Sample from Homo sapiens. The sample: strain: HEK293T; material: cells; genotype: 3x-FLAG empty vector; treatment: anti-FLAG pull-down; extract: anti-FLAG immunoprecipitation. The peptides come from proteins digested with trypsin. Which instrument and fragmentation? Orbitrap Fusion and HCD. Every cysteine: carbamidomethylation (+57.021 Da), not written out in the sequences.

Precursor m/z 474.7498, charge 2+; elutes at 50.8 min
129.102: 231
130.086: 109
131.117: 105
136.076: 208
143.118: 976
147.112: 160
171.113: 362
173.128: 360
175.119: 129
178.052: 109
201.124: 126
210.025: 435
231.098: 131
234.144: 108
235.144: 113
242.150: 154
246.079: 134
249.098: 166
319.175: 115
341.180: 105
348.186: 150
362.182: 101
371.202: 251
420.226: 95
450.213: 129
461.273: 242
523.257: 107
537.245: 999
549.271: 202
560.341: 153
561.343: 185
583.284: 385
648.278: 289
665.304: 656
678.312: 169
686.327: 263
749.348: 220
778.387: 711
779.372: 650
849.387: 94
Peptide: AVLQSMSGR, 0.99
Modifications: none
Molecular formula: C38H69N13O13S
Theoretical neutral mass: 947.4859 Da
Mass error: -0.8 ppm
Share of listed intensity explained: 44%
Bond coverage: 6 of 8
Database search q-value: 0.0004
Measured neutral mass: 947.485 Da
Residues whose order the peaks leave open: A1-V2, S7-G8
Marked peaks: 537.245 is y5; 143.118 is a2; 778.387 is y7; 665.304 is y6; 171.113 is b2; 648.278 is y6-NH3; 242.150 is int LQ; 175.119 is y1; 450.213 is y4; 319.175 is y3